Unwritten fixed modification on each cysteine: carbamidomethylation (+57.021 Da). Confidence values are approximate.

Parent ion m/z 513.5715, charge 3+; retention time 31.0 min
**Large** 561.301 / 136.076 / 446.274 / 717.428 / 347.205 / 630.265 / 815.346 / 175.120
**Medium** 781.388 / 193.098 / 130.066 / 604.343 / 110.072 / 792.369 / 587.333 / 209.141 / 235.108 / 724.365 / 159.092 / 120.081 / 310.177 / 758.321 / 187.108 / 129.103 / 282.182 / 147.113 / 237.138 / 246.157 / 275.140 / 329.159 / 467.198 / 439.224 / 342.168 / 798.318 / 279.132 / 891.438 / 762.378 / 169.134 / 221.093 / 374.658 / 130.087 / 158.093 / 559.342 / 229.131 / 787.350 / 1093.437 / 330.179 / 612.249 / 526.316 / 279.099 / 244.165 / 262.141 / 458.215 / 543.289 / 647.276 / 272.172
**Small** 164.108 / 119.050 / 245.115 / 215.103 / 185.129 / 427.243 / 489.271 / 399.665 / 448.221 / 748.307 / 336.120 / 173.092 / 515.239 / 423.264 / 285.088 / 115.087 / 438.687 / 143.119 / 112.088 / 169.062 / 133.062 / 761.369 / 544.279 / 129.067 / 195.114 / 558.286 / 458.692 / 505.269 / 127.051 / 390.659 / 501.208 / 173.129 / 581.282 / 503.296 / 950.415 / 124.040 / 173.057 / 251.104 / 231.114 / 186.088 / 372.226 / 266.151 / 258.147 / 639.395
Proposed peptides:
1) GDRWDQGYDVTAR: high, 99%
Modified residues: none; Theoretical neutral mass: 1537.6910 Da; Precursor mass error: +1.1 ppm; Matched intensity: 57%; Bonds covered: 11 of 12; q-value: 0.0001; Order taken from the database: G1-D2
Peak labels: 112.09 immonium R-NH3, 136.08 immonium Y, 158.09 y1-NH3, 159.09 immonium W, 173.06 b2, 173.09 internal-TA, 175.12 y1, 186.09 internal-QG, 187.11 internal-DV-CO, 193.10 internal-GY-CO, 215.10 internal-DV, 221.09 internal-GY, 229.13 y2-NH3, 246.16 y2, 251.10 internal-YD-CO, 279.10 internal-YD, 329.16 b3, 330.18 y3-NH3, 336.12 internal-GYD, 347.21 y3, 399.67 b7-NH3^2+, 446.27 y4, 458.22 internal-DRW, 515.24 b4, 543.29 y5-H2O, 544.28 y5-NH3, 561.30 y5, 612.25 b5-H2O, 630.27 b5, 647.28 b11^2+, 724.37 y6, 758.32 b6, 781.39 y7, 787.35 a7, 798.32 b7-NH3, 815.35 b7, 891.44 y8-H2O, 1093.44 b9

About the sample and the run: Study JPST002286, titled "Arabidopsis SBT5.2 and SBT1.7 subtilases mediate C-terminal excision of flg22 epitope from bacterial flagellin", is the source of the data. Recorded for this sample: organism: Arabidopsis thaliana; strain: Columbia; material: submerged culture medium; genotype: wild type; medium: B5 liquid medium with 1% sucrose; extract: Lys-C/trypsin digest. The sample was digested using trypsin. MS instrument: Q Exactive | fragmentation: HCD.